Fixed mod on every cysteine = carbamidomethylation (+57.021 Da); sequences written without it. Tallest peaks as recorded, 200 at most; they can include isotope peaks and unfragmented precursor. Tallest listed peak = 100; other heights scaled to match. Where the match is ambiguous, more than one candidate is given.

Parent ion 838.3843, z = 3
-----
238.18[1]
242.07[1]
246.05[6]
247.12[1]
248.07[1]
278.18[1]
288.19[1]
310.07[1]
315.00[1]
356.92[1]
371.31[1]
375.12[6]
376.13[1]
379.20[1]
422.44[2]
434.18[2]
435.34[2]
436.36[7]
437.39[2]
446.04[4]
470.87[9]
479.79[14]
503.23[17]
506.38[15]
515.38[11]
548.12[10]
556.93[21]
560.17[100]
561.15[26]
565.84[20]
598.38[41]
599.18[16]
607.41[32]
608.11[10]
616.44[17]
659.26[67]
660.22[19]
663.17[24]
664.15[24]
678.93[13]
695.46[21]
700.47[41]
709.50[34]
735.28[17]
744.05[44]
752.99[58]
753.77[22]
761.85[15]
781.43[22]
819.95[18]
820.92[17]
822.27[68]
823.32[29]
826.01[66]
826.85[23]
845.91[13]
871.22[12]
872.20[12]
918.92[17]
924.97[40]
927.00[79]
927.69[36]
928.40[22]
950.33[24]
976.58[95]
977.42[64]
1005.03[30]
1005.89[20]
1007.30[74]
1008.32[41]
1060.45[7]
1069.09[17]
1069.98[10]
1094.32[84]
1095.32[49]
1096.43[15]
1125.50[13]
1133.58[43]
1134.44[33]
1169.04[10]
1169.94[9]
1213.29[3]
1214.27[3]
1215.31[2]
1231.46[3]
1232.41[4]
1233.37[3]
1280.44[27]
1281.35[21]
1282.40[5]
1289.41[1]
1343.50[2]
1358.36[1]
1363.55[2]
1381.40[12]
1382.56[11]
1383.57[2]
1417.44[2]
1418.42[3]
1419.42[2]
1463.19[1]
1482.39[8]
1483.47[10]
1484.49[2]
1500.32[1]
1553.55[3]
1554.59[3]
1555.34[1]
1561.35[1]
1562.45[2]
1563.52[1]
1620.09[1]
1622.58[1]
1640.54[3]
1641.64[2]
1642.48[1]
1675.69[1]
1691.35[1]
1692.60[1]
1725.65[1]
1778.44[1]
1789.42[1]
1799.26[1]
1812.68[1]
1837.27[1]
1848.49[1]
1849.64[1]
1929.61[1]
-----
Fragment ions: no ion series assigned
Call: not identified

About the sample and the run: Material from Homo sapiens was analysed. Conditions of this sample: strain: 293T; material: cell lysate; extract: streptavidin affinity purification. Proteins were digested with trypsin. Acquisition instrument: LTQ Orbitrap Velos. Fragments were measured at unit resolution, so match them within 0.5 m/z.